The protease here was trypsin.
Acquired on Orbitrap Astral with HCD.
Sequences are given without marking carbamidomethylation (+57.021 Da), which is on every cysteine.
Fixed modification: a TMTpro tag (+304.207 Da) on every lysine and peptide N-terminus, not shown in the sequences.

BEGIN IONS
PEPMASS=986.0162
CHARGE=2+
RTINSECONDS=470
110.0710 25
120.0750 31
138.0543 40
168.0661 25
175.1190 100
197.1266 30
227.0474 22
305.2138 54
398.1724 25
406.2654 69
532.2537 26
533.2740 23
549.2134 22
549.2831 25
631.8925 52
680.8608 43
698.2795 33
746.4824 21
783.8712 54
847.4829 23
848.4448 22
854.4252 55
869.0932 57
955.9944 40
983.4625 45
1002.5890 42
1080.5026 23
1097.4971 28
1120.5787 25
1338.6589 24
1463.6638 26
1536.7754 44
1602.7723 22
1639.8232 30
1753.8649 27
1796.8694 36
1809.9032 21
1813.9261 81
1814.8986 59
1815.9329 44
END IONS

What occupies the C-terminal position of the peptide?
It is arginine (R).

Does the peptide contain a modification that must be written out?
No.

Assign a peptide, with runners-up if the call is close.
* TINLQNEGFTCTIR: very strong

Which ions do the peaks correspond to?
175.1190: y1
305.2138: tag ion
406.2654: b1
532.2537: y4-NH3
549.2831: y4
746.4824: b4
854.4252: y7
983.4625: y8
1080.5026: y9-NH3
1097.4971: y9
1338.6589: y11

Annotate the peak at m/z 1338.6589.
Ion y11 is the peak at m/z 1338.6589: the last 11 residues (LQNEGFTCTIR), charge 1+.

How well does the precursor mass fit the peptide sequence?
The calculated m/z equals 986.0181; accordingly, the error equals -1.9 ppm.

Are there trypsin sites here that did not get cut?
Zero.